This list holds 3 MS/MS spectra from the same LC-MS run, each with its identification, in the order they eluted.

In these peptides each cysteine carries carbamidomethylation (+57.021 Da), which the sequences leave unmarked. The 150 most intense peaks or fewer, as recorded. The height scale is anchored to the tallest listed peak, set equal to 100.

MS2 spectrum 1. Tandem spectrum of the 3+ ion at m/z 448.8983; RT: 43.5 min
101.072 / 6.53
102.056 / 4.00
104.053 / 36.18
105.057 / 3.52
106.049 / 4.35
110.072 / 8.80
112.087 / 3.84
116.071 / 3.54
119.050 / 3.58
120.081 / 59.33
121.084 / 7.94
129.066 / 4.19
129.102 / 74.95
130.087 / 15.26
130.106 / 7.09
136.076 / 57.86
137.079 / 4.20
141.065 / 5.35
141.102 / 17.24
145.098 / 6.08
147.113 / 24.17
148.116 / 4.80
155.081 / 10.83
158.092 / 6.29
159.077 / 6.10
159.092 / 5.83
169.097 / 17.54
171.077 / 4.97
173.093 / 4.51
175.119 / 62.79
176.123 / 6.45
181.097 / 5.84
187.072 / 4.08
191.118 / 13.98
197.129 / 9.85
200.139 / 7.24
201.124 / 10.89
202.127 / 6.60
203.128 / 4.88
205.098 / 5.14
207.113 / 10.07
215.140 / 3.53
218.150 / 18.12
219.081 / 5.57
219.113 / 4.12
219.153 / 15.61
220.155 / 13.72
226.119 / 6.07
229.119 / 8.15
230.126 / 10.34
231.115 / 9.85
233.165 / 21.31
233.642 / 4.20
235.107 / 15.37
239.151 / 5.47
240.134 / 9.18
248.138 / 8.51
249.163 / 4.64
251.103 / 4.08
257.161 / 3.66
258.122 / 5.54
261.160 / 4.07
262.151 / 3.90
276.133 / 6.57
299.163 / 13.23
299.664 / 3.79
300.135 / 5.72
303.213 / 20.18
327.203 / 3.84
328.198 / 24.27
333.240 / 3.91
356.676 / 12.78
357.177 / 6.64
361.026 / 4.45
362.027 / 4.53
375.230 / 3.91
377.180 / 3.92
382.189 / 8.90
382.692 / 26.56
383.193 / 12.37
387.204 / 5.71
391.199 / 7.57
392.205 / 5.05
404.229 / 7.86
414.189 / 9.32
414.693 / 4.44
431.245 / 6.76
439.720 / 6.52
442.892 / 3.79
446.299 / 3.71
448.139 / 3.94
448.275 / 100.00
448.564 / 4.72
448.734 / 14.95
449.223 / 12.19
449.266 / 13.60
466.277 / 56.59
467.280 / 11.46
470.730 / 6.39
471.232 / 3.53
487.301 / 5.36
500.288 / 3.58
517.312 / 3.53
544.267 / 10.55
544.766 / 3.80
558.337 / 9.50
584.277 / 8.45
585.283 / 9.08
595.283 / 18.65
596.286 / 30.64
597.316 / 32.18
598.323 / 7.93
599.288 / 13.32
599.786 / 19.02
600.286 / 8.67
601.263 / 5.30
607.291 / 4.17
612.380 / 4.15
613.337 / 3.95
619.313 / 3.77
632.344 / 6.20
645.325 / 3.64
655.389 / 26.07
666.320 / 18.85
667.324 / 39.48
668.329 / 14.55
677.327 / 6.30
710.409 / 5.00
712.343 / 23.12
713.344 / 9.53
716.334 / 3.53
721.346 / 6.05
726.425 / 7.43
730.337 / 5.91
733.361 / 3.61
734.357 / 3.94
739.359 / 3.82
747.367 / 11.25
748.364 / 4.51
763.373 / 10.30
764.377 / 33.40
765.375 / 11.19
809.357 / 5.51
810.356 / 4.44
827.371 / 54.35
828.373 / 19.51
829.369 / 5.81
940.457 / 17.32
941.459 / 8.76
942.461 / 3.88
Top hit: KQFIDDMYKR via the M+1 peak
ID confidence: very high
Share of listed intensity explained: 44%
Interpreted peaks: 175.119 -> y1; 303.213 -> y2; 466.277 -> y3; 233.642 -> y3++; 597.316 -> y4; 299.163 -> y4++; 712.343 -> y5; 356.676 -> y5++; 827.371 -> y6; 414.189 -> y6++; 940.457 -> y7; 470.730 -> y7++; 544.267 -> y8++; 257.161 -> b2; 404.229 -> b3; 517.312 -> b4; 632.344 -> b5; 747.367 -> b6; 585.283 -> b9++; 158.092 -> y1-NH3; 809.357 -> y6-H2O; 599.288 -> y9-H2O++; 599.786 -> y9-NH3++; 239.151 -> b2-H2O; 240.134 -> b2-NH3; 120.081 -> b2-H2O++; 387.204 -> b3-NH3; 500.288 -> b4-NH3; 730.337 -> b6-NH3; 442.892 -> prec-NH3+++; 448.564 -> prec+++; 201.124 -> internal ID-CO; 229.119 -> internal ID; 233.165 -> internal FI-CO; 248.138 -> internal QF-CO; 261.160 -> internal FI; 276.133 -> internal QF; 101.072 -> Imm-Q; 104.053 -> Imm-M; 112.087 -> Imm-R-NH3; 136.076 -> Imm-Y; 105.057 -> Imm-M 13C; 137.079 -> Imm-Y 13C; 176.123 -> y1 13C; 299.664 -> y4++ 13C; 357.177 -> y5++ 13C; 414.693 -> y6++ 13C; 467.280 -> y3 13C; 471.232 -> y7++ 13C; 544.766 -> y8++ 13C; 598.323 -> y4 13C; 600.286 -> y9-NH3++ 13C; 713.344 -> y5 13C; 748.364 -> b6 13C; 810.356 -> y6-H2O 13C; 828.373 -> y6 13C; 829.369 -> y6 13C2; 941.459 -> y7 13C; 942.461 -> y7 13C2

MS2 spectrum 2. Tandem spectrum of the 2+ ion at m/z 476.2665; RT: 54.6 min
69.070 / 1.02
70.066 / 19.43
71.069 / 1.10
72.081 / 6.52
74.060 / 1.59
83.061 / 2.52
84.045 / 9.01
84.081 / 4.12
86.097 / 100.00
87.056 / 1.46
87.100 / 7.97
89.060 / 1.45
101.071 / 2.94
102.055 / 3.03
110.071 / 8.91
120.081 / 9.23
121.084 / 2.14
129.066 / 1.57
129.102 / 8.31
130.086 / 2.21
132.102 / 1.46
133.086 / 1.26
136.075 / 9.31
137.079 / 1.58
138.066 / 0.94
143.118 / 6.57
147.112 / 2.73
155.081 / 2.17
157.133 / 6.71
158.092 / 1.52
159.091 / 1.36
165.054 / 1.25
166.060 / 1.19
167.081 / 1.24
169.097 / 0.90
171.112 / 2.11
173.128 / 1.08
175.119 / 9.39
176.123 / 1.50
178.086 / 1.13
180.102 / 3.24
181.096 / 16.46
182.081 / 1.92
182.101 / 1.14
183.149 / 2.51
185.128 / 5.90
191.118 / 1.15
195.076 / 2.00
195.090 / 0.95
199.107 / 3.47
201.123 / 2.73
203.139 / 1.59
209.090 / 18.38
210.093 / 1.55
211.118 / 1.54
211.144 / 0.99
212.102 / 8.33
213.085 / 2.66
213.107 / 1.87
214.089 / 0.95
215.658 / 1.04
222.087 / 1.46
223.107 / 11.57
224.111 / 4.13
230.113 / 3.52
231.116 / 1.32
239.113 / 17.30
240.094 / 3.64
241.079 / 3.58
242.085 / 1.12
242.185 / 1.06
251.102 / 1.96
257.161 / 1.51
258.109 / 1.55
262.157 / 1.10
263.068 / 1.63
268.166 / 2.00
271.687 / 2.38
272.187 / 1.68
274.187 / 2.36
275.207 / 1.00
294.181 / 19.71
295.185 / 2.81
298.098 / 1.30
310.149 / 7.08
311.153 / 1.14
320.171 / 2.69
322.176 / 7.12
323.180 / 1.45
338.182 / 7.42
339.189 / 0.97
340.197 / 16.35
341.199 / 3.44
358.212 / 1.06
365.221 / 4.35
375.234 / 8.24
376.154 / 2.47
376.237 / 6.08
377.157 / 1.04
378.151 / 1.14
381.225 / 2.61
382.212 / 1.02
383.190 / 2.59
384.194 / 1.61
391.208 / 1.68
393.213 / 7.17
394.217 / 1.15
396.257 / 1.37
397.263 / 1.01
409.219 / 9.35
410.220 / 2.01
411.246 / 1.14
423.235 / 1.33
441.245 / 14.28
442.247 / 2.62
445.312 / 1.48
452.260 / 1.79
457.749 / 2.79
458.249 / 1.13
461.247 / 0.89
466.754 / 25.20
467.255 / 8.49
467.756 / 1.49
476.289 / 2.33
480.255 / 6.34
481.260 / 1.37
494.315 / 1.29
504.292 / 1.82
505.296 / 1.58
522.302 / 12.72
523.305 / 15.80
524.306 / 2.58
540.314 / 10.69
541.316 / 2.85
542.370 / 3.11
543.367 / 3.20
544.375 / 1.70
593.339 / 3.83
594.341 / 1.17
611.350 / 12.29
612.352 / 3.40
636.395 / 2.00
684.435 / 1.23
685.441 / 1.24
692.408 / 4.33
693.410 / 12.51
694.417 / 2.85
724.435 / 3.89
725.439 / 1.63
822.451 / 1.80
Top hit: EPLAVTHAL via the M+1 peak
ID confidence: high
Share of listed intensity explained: 51%
Interpreted peaks: 132.102 -> y1; 203.139 -> y2; 340.197 -> y3; 441.245 -> y4; 540.314 -> y5; 724.435 -> y7; 411.246 -> y8++; 185.128 -> y2-H2O; 423.235 -> y4-H2O; 522.302 -> y5-H2O; 209.090 -> b2-H2O; 322.176 -> b3-H2O; 393.213 -> b4-H2O; 102.055 -> a1; 199.107 -> a2; 143.118 -> internal AV-CO; 171.112 -> internal AV; 173.128 -> internal VT-CO; 183.149 -> internal PL-CO; 201.123 -> internal VT; 211.118 -> internal TH-CO; 211.144 -> internal PL; 239.113 -> internal TH; 310.149 -> internal THA; 320.171 -> internal VTH-H2O; 338.182 -> internal VTH; 409.219 -> internal AVTH; 70.066 -> Imm-P; 72.081 -> Imm-V; 74.060 -> Imm-T; 84.045 -> Imm-E-H2O; 86.097 -> Imm-L/I; 110.071 -> Imm-H; 71.069 -> Imm-P 13C; 87.100 -> Imm-L/I 13C; 210.093 -> b2-H2O 13C; 311.153 -> internal THA 13C; 323.180 -> b3-H2O 13C; 341.199 -> y3 13C; 394.217 -> b4-H2O 13C; 410.220 -> internal AVTH 13C; 442.247 -> y4 13C; 523.305 -> y5-H2O 13C; 524.306 -> y5-H2O 13C2; 541.316 -> y5 13C; 725.439 -> y7 13C

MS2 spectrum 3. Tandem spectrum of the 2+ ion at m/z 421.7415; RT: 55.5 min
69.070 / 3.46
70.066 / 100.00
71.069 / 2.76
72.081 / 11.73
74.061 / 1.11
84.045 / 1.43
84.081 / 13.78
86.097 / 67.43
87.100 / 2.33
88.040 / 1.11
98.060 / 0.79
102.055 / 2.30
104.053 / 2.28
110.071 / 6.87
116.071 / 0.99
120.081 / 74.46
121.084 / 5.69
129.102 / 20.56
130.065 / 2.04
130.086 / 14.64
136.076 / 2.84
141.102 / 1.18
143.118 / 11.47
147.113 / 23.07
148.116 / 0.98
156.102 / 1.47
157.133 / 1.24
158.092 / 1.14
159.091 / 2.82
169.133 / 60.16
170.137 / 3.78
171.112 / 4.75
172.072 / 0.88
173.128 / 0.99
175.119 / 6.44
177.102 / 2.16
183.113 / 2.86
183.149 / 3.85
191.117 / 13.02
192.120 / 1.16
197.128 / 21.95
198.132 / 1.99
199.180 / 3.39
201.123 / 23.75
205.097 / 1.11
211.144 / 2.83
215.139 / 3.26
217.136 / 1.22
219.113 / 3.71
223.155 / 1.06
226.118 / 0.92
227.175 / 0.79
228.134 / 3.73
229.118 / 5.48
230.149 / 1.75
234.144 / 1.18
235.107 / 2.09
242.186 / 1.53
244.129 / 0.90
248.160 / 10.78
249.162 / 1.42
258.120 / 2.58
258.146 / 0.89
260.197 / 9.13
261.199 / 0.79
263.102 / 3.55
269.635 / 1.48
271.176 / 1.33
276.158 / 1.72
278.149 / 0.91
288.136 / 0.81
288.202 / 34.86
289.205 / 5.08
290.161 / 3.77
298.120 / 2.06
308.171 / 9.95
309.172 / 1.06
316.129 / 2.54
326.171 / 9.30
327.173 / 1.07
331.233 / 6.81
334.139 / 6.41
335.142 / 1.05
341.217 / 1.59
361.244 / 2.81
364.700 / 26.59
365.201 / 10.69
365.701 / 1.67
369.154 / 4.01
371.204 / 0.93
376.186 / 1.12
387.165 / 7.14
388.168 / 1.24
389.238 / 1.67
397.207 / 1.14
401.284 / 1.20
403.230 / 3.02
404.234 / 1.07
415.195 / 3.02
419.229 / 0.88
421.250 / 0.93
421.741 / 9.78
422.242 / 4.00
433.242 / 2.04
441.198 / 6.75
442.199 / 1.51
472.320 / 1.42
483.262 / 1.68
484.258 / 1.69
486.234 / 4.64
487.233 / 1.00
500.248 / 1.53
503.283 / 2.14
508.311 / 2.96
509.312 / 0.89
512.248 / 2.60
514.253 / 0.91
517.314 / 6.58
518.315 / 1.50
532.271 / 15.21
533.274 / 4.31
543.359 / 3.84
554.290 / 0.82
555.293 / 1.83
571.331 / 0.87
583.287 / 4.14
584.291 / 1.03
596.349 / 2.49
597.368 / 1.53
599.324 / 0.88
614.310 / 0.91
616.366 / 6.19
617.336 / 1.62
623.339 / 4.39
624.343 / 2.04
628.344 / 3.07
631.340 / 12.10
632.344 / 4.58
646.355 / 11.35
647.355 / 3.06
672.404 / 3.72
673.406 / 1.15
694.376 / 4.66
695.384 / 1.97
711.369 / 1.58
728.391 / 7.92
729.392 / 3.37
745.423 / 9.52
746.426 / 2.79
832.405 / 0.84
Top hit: PVEWALK
ID confidence: very high
Precursor error: -1.6 ppm; Share of listed intensity explained: 59%
Interpreted peaks: 147.113 -> y1; 260.197 -> y2; 331.233 -> y3; 517.314 -> y4; 646.355 -> y5; 745.423 -> y6; 197.128 -> b2; 326.171 -> b3; 512.248 -> b4; 583.287 -> b5; 129.102 -> y1-H2O; 130.086 -> y1-NH3; 242.186 -> y2-H2O; 628.344 -> y5-H2O; 728.391 -> y6-NH3; 364.700 -> y6-NH3++; 169.133 -> a2; 484.258 -> a4; 555.293 -> a5; 421.741 -> prec++; 201.123 -> internal VE-CO; 229.118 -> internal VE; 288.136 -> internal EW-CO; 298.120 -> internal EW-H2O; 316.129 -> internal EW; 369.154 -> internal EWA-H2O; 371.204 -> internal WAL; 387.165 -> internal EWA; 415.195 -> internal VEW; 486.234 -> internal VEWA; 500.248 -> internal EWAL; 70.066 -> Imm-P; 72.081 -> Imm-V; 84.045 -> Imm-E-H2O; 84.081 -> Imm-K-NH3; 86.097 -> Imm-L/I; 102.055 -> Imm-E; 159.091 -> Imm-W; 71.069 -> Imm-P 13C; 87.100 -> Imm-L/I 13C; 148.116 -> y1 13C; 170.137 -> a2 13C; 198.132 -> b2 13C; 261.199 -> y2 13C; 327.173 -> b3 13C; 365.201 -> y6-NH3++ 13C; 365.701 -> y6-NH3++ 13C2; 388.168 -> internal EWA 13C; 422.242 -> prec++ 13C; 487.233 -> internal VEWA 13C; 518.315 -> y4 13C; 584.291 -> b5 13C; 647.355 -> y5 13C; 729.392 -> y6-NH3 13C; 746.426 -> y6 13C

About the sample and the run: The material is from Segatella baroniae B14. The sample: strain: B14; material: cells; medium: M2-B. For digestion, trypsin was used. Note that the data were acquired on Q Exactive HF with HCD fragmentation.